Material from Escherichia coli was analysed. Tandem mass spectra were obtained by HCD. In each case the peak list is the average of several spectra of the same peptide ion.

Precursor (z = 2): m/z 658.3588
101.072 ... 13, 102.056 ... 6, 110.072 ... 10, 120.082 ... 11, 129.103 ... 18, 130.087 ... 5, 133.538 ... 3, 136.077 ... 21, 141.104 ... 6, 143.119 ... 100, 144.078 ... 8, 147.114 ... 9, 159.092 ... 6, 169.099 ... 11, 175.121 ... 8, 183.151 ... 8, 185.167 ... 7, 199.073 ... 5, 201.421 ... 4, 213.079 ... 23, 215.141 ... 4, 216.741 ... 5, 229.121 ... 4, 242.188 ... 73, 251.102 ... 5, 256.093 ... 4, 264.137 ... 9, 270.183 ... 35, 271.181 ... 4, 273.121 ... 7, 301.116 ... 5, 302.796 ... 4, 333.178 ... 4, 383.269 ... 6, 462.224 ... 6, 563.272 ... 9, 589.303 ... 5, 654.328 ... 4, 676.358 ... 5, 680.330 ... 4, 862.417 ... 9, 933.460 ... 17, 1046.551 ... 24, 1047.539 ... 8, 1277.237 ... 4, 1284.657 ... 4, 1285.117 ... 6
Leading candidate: [Carbamidomethyl]-IVIAGEITEADK - 99%
Theoretical neutral mass: 1314.7031 Da
Protein: DNA-binding transcriptional dual regulator NagC (nagC, P0AF20)
Peaks accounted for: 102.056 [immonium E], 129.103 [y(1)-H2O], 130.087 [y(1)-NH3], 143.119 [a(1)], 147.114 [y(1)], 215.141 [internal IT], 242.188 [a(2)], 270.183 [b(2)], 271.181 [b(2) 13C], 333.178 [y(3)], 383.269 [b(3)], 462.224 [y(4)], 563.272 [y(5)], 676.358 [y(6)], 862.417 [y(8)], 933.460 [y(9)], 1046.551 [y(10)], 1047.539 [y(10) 13C]